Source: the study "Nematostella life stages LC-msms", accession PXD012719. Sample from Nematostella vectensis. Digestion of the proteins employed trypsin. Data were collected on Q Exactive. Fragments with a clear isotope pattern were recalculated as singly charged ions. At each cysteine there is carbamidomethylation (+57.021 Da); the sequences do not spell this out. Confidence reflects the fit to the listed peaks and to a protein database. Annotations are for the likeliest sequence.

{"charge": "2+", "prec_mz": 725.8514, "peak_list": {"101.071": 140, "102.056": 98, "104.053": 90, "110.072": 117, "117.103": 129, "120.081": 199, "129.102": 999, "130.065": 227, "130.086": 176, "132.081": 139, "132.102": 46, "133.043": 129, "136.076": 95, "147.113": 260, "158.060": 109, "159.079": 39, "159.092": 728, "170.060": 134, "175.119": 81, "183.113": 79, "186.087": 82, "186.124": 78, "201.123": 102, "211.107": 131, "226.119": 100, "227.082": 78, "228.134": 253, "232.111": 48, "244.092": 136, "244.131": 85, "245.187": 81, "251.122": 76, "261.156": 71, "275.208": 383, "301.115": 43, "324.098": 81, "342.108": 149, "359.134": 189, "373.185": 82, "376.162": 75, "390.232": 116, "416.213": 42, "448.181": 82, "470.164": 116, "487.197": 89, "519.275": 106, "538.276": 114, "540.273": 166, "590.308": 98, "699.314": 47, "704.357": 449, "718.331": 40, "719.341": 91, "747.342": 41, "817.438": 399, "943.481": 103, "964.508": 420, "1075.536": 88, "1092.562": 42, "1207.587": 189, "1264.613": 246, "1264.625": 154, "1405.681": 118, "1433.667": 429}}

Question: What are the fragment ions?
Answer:
101.071  imm(Q)
102.056  imm(E)
120.081  imm(F)
129.102  y1-H2O
130.086  y1-NH3
147.113  y1
159.092  imm(W)
186.087  internal-NA
228.134  internal-IN
244.092  internal-DQ
244.131  internal-DK
275.208  y2
301.115  internal-GDQ
359.134  b3
390.232  y3
448.181  internal-GDQF
470.164  b4-NH3
487.197  b4
519.275  y4
538.276  y9-NH3 2+
590.308  y5
704.357  y6
747.342  b6
817.438  y7
964.508  y8
1075.536  y9-NH3
1092.562  y9
1207.587  y10
1264.613  y11

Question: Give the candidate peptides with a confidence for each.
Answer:
1) WGDQFINAEDKK (confidence 99%)

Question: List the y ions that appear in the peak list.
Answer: y1, y2, y3, y4, y5, y6, y7, y8, y9, y10 and y11.

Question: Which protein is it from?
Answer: Tr-type G domain-containing protein (NEMVEDRAFT_v1g162182, A7RSB9), residues 237 to 248.